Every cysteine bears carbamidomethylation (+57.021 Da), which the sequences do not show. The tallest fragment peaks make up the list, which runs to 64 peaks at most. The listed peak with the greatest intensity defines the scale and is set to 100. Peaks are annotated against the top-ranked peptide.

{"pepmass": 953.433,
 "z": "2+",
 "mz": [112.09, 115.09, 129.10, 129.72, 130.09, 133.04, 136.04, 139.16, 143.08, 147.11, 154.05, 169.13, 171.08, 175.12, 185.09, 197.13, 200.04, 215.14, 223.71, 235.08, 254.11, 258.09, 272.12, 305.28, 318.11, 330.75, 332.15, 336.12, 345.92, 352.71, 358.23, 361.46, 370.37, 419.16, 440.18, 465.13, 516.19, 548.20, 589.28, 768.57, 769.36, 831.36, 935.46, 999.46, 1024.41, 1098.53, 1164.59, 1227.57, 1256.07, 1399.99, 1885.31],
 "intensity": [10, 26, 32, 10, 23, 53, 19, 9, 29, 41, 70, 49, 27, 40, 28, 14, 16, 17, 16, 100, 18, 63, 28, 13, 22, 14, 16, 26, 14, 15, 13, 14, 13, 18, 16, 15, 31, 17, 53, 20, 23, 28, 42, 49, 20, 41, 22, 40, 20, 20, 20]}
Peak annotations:
m/z 147.11: y1+ +K
m/z 769.36: y6+
m/z 999.46: y8+ +TE
m/z 1098.53: y9+ +V
m/z 1227.57: y10+ +E
m/z 235.08: b2+ +SM[+15.9949]
m/z 336.12: b3+ +T
m/z 129.10: y1-H2O+
m/z 130.09: y1-NH3+
m/z 935.46: y8-CH4SO+
m/z 171.08: b2-CH4SO+
m/z 272.12: b3-CH4SO+
m/z 318.11: b3-H2O+
m/z 419.16: b4-H2O+
m/z 548.20: b5-H2O+
m/z 332.15: internal TTE
m/z 112.09: imm. R-NH3
Assignment: SM[+15.9949]TTELEVTEGM[+15.9949]RFDK, probability 90%
Mods: oxidation on M2 and oxidation on M12
Elemental formula: C78H128N20O31S2
Calculated monoisotopic mass: 1904.8496 Da
Matched intensity: 40%
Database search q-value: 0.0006
Measured neutral mass: 1904.851 Da

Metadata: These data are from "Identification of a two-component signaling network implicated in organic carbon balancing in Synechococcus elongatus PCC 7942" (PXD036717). The biological material was derived from Synechococcus elongatus PCC 7942 = FACHB-805. Conditions of this sample: strain: PCC 7942; material: cells; genotype: sucrose export strain (CscB-SPS); extract: streptavidin-enriched biotinylated proteins; comparison: RpaA-APEX2 bait versus parent strain without fusion. Digestion of the proteins employed trypsin. Analysis was carried out on Q Exactive. Fragments with a clear isotope pattern were recalculated as singly charged ions.